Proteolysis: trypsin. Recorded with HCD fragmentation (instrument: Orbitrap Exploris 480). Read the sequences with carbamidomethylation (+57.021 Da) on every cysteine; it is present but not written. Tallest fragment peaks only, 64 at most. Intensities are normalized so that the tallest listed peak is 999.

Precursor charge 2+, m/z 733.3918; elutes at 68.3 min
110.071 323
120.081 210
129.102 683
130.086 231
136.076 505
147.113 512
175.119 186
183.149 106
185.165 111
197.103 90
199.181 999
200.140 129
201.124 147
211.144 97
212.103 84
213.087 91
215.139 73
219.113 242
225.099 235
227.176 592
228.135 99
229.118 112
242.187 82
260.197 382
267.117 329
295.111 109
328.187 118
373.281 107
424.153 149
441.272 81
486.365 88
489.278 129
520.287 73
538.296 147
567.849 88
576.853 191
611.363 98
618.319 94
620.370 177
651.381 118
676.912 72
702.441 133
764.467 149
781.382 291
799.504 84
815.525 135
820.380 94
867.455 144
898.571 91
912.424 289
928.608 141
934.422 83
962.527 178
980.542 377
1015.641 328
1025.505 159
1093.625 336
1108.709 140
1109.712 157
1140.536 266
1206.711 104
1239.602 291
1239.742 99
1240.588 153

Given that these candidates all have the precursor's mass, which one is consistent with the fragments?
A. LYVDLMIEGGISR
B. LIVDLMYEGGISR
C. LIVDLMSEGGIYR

B
In terms of matched b and y ions, the counts are 3 for A, 10 for B and 8 for C.

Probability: 99%
What each peak is: 136.076 is Imm-Y, 175.119 is y1, 199.181 is a2, 227.176 is b2, 228.135 is GGI internal, 328.187 is IVD internal, 424.153 is MYE internal, 441.272 is b4, 489.278 is y5, 618.319 is y6, 781.382 is y7, 912.424 is y8, 1025.505 is y9, 1140.536 is y10, 1239.602 is y11
Likely interfering peptide: ILSHSLLSELIIK [z=2] - 147.113 is y1, 260.197 is y2, 373.281 is y3, 486.365 is y4, 538.296 is b5, 651.381 is b6, 702.441 is y6, 764.467 is b7, 815.525 is y7, 928.608 is y8, 980.542 is b9, 1015.641 is y9, 1093.625 is b10, 1206.711 is b11